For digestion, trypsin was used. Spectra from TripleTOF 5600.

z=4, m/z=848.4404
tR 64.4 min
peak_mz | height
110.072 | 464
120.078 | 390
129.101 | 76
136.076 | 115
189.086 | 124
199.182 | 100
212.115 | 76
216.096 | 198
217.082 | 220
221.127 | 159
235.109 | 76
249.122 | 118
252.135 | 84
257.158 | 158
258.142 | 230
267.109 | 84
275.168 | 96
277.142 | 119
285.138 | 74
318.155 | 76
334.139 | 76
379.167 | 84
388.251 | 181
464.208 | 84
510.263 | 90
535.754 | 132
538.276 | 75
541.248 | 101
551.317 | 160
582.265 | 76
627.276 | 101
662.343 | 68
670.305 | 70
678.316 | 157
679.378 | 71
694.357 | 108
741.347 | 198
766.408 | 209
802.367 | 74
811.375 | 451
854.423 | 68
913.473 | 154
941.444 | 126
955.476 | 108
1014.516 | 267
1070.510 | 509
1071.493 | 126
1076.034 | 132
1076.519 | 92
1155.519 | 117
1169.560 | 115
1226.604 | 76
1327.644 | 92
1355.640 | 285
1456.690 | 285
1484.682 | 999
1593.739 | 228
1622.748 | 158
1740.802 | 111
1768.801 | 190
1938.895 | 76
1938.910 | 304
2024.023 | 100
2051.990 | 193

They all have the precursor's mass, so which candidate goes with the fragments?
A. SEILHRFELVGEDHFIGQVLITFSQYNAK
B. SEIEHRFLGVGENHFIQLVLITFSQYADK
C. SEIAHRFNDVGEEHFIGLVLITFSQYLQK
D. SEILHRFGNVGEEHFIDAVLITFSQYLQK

C. b and y ions matched to peaks: 1 for A, 1 for B, 24 for C and 10 for D.

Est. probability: 0.99
Ions assigned: {"110.072": "imm(H)", "120.078": "imm(F)", "129.101": "y1-H2O", "136.076": "imm(Y)", "189.086": "a2", "216.096": "internal SQ", "217.082": "b2", "221.127": "internal TF-CO", "235.109": "internal FS", "249.122": "internal TF", "258.142": "y2-NH3", "267.109": "internal EH", "275.168": "y2", "388.251": "y3", "535.754": "b9++", "541.248": "b14+++", "551.317": "y4", "662.343": "y5-NH3", "678.316": "b12++", "679.378": "y5", "694.357": "b6", "766.408": "y6", "802.367": "b14-H2O++", "811.375": "b14++", "913.473": "y7", "941.444": "b16++", "955.476": "b8", "1014.516": "y8", "1070.510": "b9", "1076.034": "b19++", "1169.560": "b10", "1226.604": "b11", "1327.644": "a12", "1355.640": "b12", "1484.682": "b13", "1740.802": "a15", "1768.801": "b15", "1938.910": "b17", "2051.990": "b18"}